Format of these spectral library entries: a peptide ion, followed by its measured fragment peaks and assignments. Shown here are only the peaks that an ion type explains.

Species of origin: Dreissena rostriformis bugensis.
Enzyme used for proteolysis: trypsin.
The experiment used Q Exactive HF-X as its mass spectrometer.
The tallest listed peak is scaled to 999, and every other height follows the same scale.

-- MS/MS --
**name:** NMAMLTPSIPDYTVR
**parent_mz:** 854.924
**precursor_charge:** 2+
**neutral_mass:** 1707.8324
104.053=52 (immonium M)
136.075=164 (immonium Y)
157.097=28 (internal PS-28)
175.119=92 (y1)
185.092=83 (internal PS)
203.085=64 (internal MA)
215.140=30 (internal LT)
218.096=112 (a2)
229.064=37 (b2-17)
246.091=499 (b2)
289.132=28 (a3)
300.101=43 (b3-17)
317.128=681 (b3)
346.178=29 (internal MLT)
448.166=119 (b4)
538.299=242 (y4)
561.255=35 (b5)
644.291=42 (b6-18)
750.375=257 (y6)
950.488=75 (y8)
1030.507=59 (y9-17)
1047.547=999 (y9)
1148.589=325 (y10)
1243.664=43 (y11-18)
1261.670=217 (y11)
1392.709=109 (y12)
ID confidence: 0.99

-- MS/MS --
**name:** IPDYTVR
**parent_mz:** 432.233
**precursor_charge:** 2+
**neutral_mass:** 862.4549
136.076=128 (immonium Y)
158.092=56 (y1-17)
173.128=36 (internal TV-28)
175.119=292 (y1)
183.113=160 (internal TV-18)
183.149=131 (a2)
185.092=160 (internal PD-28)
201.124=85 (internal TV)
211.144=68 (b2)
213.087=285 (internal PD)
257.161=46 (y2-17)
274.188=68 (y2)
326.167=18 (b3)
366.687=45 (y6-18^2)
375.236=130 (y3)
375.692=635 (y6^2)
376.149=33 (internal PDY)
380.145=22 (internal DYT)
520.283=40 (y4-18)
538.298=758 (y4)
635.318=67 (y5-18)
653.324=999 (y5)
732.368=34 (y6-18)
733.350=25 (y6-17)
750.378=681 (y6)
ID confidence: 0.99

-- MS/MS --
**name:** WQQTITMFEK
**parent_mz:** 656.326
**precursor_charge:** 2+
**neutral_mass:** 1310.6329
101.071=111 (immonium Q)
102.055=140 (immonium E)
104.053=92 (immonium M)
120.081=367 (immonium F)
129.103=579 (y1-18)
130.086=155 (y1-17)
147.113=298 (y1)
159.092=999 (immonium W)
258.146=114 (y2-18)
276.156=107 (y2)
287.150=50 (a2)
298.119=297 (b2-17)
315.144=189 (b2)
423.225=256 (y3)
554.269=185 (y4)
768.395=93 (y6)
869.438=157 (y7)
980.481=135 (y8-17)
997.501=180 (y8)
1108.538=214 (y9-17)
ID confidence: 0.99

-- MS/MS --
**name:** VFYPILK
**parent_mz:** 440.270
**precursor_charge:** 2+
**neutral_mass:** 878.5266
120.081=999 (immonium F)
129.102=200 (y1-18)
130.086=113 (y1-17)
136.075=298 (immonium Y)
147.112=183 (y1)
183.149=217 (internal PI-28)
211.144=335 (internal PI)
219.149=759 (a2)
233.128=61 (internal YP-28)
242.186=119 (y2-18)
247.144=144 (b2)
260.197=414 (y2)
261.123=177 (internal YP)
283.144=121 (internal FY-28)
311.140=66 (internal FY)
324.228=189 (internal PIL)
373.280=66 (y3)
374.207=175 (internal YPI)
470.333=630 (y4)
487.291=93 (internal YPIL)
633.400=328 (y5)
780.464=142 (y6)
ID confidence: 0.99

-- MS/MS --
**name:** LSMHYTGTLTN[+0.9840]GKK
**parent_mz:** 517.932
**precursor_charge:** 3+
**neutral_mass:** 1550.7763
104.052=74 (immonium M)
110.071=371 (immonium H)
129.102=999 (y1-18)
130.087=207 (y1-17)
136.076=473 (immonium Y)
147.113=443 (y1)
173.128=169 (a2)
183.111=98 (b2-18)
201.123=168 (b2)
242.113=149 (internal TGT-18)
260.125=130 (internal TGT)
274.653=103 (y5^2)
275.205=87 (y2)
332.230=259 (y3)
356.138=150 (internal SMH)
402.196=109 (internal TN[+0.9840]GK)
447.256=478 (y4)
469.224=122 (b4)
530.288=113 (y5-18)
548.304=669 (y5)
632.281=134 (b5)
661.387=137 (y6)
733.341=101 (b6)
790.343=98 (b7)
819.462=228 (y8)
873.389=218 (b8-18)
891.397=165 (b8)
ID confidence: 0.98